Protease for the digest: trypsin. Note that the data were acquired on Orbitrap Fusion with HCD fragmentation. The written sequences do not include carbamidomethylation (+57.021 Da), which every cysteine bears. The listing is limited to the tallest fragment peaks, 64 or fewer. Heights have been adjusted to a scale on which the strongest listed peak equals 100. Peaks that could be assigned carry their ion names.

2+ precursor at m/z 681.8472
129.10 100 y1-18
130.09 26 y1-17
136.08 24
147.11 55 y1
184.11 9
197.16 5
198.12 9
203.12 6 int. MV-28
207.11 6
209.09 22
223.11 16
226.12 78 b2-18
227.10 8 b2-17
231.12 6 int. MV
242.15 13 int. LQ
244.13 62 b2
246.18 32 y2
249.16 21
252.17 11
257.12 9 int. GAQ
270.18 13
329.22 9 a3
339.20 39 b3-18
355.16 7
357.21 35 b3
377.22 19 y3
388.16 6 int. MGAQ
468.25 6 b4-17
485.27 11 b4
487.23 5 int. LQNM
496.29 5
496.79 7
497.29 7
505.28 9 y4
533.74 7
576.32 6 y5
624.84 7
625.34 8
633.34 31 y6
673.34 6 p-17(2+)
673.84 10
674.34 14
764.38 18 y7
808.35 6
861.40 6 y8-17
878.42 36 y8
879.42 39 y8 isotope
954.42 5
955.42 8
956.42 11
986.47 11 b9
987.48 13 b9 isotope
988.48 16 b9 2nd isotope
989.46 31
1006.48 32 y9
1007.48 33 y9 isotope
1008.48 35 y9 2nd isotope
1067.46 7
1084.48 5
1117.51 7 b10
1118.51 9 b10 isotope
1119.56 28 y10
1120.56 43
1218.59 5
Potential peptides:
* DKLQNMGAQMVK, 99%
Molecular formula: C56H99N17O18S2
Error: +0.2 ppm